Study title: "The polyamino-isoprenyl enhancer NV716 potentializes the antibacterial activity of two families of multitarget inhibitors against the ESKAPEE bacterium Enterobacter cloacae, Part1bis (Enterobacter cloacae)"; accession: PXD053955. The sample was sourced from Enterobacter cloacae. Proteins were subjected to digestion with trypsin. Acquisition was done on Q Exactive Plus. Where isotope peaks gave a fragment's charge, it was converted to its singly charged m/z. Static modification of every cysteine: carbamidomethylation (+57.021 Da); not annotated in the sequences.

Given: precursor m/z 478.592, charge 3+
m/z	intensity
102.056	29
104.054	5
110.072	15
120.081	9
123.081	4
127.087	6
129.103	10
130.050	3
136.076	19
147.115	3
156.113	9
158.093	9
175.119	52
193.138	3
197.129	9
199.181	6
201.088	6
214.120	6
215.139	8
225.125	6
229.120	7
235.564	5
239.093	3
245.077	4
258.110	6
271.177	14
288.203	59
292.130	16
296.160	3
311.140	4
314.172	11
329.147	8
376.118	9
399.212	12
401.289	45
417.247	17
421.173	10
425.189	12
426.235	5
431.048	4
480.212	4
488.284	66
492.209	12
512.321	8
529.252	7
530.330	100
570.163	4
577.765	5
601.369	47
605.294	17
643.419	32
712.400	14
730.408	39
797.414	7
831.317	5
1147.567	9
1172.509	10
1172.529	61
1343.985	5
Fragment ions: y1 (175.119), y2 (288.203), y3 (417.247), y4 (488.284), y5 (601.369), y6 (730.408), b2 (292.130), b3 (421.173), b4 (492.209), b5 (605.294), y1-NH3 (158.093), y2-NH3 (271.177), y6-H2O (712.400), internal-EA (201.088), internal-VE (229.120), internal-QE (258.110), internal-EAL-H2O (296.160), internal-EAL (314.172), internal-QEA (329.147), imm(E) (102.056), imm(Y) (136.076)
Candidate: YQEALVELAELR - high
Mods: none; Monoisotopic mass: 1432.7562 Da; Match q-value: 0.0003; Neutral mass: 1432.754 Da; Stretches of unproven order: Y1-Q2